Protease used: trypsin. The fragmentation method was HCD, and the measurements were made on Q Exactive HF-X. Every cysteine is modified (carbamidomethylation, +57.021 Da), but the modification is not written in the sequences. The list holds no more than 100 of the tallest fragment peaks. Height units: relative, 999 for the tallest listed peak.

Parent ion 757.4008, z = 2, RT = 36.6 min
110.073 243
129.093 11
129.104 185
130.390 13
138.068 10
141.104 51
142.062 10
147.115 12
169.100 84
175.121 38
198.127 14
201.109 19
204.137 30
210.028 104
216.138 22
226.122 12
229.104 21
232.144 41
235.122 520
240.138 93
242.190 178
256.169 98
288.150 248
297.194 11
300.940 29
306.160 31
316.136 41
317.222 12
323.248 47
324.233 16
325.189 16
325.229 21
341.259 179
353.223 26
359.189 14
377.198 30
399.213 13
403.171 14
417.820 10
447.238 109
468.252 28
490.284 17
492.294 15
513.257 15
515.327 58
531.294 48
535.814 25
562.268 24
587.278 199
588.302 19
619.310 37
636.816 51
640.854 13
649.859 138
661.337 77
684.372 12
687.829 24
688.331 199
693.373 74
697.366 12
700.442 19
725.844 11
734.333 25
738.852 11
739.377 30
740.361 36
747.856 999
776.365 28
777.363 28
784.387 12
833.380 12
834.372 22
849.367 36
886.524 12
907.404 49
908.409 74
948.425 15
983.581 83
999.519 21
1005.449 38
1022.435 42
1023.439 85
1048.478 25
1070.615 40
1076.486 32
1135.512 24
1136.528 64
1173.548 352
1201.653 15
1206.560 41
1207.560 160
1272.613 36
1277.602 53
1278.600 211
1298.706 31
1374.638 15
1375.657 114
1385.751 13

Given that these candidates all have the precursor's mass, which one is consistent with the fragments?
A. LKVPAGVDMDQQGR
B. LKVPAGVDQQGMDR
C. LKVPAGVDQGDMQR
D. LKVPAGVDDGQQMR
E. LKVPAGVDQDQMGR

D

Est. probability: 90%
Peak annotations:
ion	m/z
y1+	175.121
int(PAG)	226.122
b2+	242.190
y2+	306.160
b3-H2O+	323.248
b3-NH3+	324.233
int(VPAG)	325.189
int(KVP)	325.229
b3+	341.259
b10-NH3++	468.252
y4+	562.268
y11++	587.278
y5+	619.310
y12++	636.816
b13-H2O++	661.337
y6+	734.333
y7+	849.367
y8+	948.425
y9+	1005.449
y10+	1076.486
y11+	1173.548
y12+	1272.613
Further peaks fit a co-eluting peptide: KSPMSPWGKPTLGK/2 at m/z 757.42, with y1+ 147.115, y2+ 204.137, b2+ 216.138, y3+ 317.222, y5+ 515.327, y7+ 700.442, y8+ 886.524, y9+ 983.581, b9+ 999.519, y10+ 1070.615, y11+ 1201.653, y12+ 1298.706